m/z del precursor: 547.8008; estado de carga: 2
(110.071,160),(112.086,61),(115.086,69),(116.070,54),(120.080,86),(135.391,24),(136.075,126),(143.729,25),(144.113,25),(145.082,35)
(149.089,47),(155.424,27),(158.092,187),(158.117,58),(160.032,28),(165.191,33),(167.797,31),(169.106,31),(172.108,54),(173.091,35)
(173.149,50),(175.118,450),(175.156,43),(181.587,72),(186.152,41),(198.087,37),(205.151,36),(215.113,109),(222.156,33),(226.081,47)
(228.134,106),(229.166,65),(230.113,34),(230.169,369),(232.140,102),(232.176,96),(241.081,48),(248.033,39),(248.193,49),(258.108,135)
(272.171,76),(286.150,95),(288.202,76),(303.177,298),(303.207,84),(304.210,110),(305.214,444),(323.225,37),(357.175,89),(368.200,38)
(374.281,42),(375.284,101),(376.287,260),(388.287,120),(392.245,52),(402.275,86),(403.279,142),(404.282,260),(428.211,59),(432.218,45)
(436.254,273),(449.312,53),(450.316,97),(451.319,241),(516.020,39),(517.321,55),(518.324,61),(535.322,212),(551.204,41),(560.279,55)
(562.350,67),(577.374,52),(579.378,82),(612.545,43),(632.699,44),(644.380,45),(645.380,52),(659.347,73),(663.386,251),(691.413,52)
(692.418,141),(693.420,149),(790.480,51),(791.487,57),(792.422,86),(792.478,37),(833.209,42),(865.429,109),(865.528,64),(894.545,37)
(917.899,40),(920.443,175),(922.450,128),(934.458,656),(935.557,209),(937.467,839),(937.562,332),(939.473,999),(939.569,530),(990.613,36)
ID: (tmtpro)-MVQEAGR [99%]
Formula: C39[13C]7H80N12[15N]2O14S
Share of listed intensity explained: 22%
Ions assigned: immonium R-NH3 112.09 | y1-NH3 158.09 | y1 175.12 | y2-NH3 215.11 | y2 232.14 | y3-NH3 286.15 | y3 303.18 | cleaved tag 305.21 | y4 432.22 | b1 436.25 | b2 535.32 | y5 560.28 | y6 659.35 | b3 663.39 | b4 792.42

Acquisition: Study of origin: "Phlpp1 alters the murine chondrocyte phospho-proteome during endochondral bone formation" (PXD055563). The sample material stems from Mus musculus. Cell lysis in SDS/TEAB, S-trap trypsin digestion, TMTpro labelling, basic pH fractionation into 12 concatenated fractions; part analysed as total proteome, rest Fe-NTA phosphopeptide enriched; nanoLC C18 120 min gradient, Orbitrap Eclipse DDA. Experimental condition: material: chondrocytes; extract: total protein (unenriched); fraction: 10. Digest: trypsin.